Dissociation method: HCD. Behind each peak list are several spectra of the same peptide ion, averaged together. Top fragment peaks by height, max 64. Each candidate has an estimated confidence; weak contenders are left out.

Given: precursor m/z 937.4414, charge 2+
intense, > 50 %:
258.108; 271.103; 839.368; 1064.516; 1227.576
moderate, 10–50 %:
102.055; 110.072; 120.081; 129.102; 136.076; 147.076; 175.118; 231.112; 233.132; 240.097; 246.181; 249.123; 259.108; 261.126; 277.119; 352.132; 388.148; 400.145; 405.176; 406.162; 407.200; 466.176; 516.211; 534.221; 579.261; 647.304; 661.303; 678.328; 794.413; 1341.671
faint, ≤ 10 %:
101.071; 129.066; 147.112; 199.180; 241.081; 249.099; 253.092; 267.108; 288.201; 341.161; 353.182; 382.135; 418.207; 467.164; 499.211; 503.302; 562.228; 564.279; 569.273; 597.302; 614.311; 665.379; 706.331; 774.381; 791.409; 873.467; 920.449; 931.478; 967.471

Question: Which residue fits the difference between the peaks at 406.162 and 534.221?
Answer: For a gap of 128.059, the match is glutamine (Q), with residue mass 128.059.

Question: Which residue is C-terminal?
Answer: Aspartate, D.

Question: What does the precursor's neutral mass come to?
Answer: 1872.868 Da, found by subtracting 1.00728 from the m/z and multiplying the difference by 2.

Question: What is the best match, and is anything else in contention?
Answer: EFEQIYPKPGWVEHD
Probability: 0.99

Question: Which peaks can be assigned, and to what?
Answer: y2 271.103; y3 400.145; y4 499.211; y7 839.368; y8 967.471; y9 1064.516; y10 1227.576; b2 277.119; b3 406.162; b4 534.221; b5 647.304; y2-H2O 253.092; y3-H2O 382.135; b2-H2O 259.108; b3-H2O 388.148; b4-H2O 516.211; a1 102.055; a2 249.123; YP-CO internal 233.132; EQ-H2O internal 240.097; EH-H2O internal 249.099; EQ internal 258.108; YP internal 261.126; EH internal 267.108; PGW internal 341.161; FEQ internal 405.176; PGWVE internal 569.273; PKPGWV internal 665.379; PGWVEH internal 706.331; immonium Q 101.071; immonium H 110.072; immonium F 120.081; immonium Y 136.076

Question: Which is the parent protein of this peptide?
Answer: Glycerol kinase (glpK, P0A6F3), residues 35 to 49.

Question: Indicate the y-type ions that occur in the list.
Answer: y2, y3, y4, y7, y8, y9 and y10.

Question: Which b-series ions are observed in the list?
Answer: b2, b3, b4 and b5.

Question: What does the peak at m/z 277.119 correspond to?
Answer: mz=277.119; ion=b2; description=the first 2 residues (EF), charge 1+